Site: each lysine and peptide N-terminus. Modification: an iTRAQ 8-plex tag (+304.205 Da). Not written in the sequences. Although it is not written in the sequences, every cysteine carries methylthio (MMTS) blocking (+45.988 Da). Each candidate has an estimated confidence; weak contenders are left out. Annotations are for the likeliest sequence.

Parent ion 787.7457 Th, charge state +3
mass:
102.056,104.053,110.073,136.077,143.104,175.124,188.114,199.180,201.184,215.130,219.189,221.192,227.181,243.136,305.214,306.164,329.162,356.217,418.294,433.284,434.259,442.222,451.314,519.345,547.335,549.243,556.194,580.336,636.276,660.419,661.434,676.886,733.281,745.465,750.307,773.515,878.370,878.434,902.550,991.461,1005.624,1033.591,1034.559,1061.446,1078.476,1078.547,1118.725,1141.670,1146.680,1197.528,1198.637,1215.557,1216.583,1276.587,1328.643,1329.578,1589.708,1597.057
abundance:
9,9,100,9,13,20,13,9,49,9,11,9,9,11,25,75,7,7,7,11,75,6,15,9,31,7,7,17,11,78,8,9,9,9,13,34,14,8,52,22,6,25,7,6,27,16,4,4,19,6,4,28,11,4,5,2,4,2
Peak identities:
102.06 → immonium E
104.05 → immonium M
110.07 → immonium H
243.14 → internal LE
305.21 → intact tag
306.16 → y2
356.22 → internal LLE
434.26 → b1
519.35 → a2
547.34 → b2
549.24 → y4
636.28 → y5
660.42 → b3
676.89 → b9-H2O^2+
733.28 → y6-NH3
750.31 → y6
773.52 → b4
878.37 → y7
902.55 → b5
991.46 → y8
1033.59 → b6
1078.48 → y9
1146.68 → b7
1197.53 → y10-H2O
1215.56 → y10
1328.64 → y11
Suggested sequence: EILLEMIHSIQNSQDMR, 0.99
Formula: C93[13C]7H169N28[15N]O32S2
Calculated monoisotopic mass: 2360.2135 Da
Error: +0.7 ppm
Protein's organism: Homo sapiens
Measured neutral mass: 2360.215 Da
Order not fixed by the main ion series: Q14-D15, M16-R17

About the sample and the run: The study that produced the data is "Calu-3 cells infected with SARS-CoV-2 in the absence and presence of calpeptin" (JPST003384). Sampled organism(s): Homo sapiens. Cell lysate proteins digested and fractionated (apparently cation exchange, CEX fractions); 85 min LC gradient on a TripleTOF 5600. Sample conditions: strain: Calu-3; material: cells. The proteins underwent trypsin digestion. The data come from TripleTOF 5600.